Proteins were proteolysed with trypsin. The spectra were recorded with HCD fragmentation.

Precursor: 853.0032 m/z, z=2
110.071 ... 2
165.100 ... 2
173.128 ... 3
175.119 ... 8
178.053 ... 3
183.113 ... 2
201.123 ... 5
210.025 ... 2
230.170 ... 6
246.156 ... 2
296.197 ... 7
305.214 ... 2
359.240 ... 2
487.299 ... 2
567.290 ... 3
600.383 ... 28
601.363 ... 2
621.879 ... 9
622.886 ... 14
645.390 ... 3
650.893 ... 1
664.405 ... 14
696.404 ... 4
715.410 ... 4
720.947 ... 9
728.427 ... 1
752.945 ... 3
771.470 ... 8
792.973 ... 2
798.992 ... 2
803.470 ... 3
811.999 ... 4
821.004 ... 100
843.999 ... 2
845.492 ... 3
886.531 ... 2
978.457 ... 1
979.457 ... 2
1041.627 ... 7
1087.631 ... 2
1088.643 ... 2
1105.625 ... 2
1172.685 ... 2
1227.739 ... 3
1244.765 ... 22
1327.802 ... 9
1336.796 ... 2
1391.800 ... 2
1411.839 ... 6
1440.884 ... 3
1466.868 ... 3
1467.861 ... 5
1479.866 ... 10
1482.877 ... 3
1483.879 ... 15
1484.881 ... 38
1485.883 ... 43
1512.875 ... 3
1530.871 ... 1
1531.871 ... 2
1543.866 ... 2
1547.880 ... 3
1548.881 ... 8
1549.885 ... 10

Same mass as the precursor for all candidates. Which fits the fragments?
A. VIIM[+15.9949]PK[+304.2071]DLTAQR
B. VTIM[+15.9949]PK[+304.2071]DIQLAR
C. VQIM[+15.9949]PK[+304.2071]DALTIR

B, sequence VTIM[+15.9949]PK[+304.2071]DIQLAR.

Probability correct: 99%
Fragment annotation: 173.13 [a2], 175.12 [y1], 183.11 [b2-H2O], 201.12 [b2], 246.16 [y2], 296.20 [b3-H2O], 305.21 [whole tag], 359.24 [y3], 487.30 [y4], 600.38 [y5], 622.89 [y8^2+], 645.39 [internal PK[+304.2071]D], 664.41 [y9-CH4SO^2+], 696.40 [y9^2+], 715.41 [y6], 720.95 [y10-CH4SO^2+], 752.95 [y10^2+], 771.47 [y11-CH4SO^2+], 803.47 [y11^2+], 821.00 [prec-CH4SO^2+], 844.00 [prec-H2O^2+], 886.53 [internal PK[+304.2071]DIQ], 1041.63 [b7-CH4SO], 1105.63 [b7], 1227.74 [y8-NH3], 1244.77 [y8], 1327.80 [y9-CH4SO], 1391.80 [y9], 1440.88 [y10-CH4SO], 1512.88 [b11-H2O]